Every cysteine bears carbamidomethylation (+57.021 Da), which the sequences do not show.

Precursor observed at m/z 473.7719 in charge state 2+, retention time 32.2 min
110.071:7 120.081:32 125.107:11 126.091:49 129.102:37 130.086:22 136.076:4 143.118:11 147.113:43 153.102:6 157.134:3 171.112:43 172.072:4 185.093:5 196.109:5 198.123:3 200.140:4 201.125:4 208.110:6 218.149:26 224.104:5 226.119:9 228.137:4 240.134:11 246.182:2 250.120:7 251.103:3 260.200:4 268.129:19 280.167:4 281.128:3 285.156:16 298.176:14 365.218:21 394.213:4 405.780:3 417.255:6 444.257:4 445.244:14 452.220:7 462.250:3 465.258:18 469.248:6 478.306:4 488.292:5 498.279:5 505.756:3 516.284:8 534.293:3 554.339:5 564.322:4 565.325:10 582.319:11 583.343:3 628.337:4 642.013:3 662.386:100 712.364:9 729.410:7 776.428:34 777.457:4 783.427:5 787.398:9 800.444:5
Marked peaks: 147.113 -> y1; 218.149 -> y2; 365.218 -> y3; 478.306 -> y4; 662.386 -> y6; 776.428 -> y7; 171.112 -> b1; 285.156 -> b2; 582.319 -> b5; 129.102 -> y1-H2O; 130.086 -> y1-NH3; 200.140 -> y2-H2O; 201.125 -> y2-NH3; 268.129 -> b2-NH3; 452.220 -> b4-NH3; 226.119 -> b4-H2O^2; 712.364 -> b6-NH3; 143.118 -> a1; 465.258 -> precursor-NH3^2; 185.093 -> internal PS; 280.167 -> internal PSI-H2O; 298.176 -> internal PSI; 445.244 -> internal PSIF; 516.284 -> internal PSIFA; 120.081 -> F immonium
What it could be:
1. [+42.0106]-KNPSIFAK (confidence 99%)
Modifications: acetylation on the N-terminus
Elemental formula: C44H71N11O12
Calculated monoisotopic mass: 945.5284 Da
Error: +0.9 ppm
Bonds covered: 6 of 7
Species: Homo sapiens

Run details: This one is from Homo sapiens. Proteolytic enzyme: trypsin. Fragmentation type: HCD.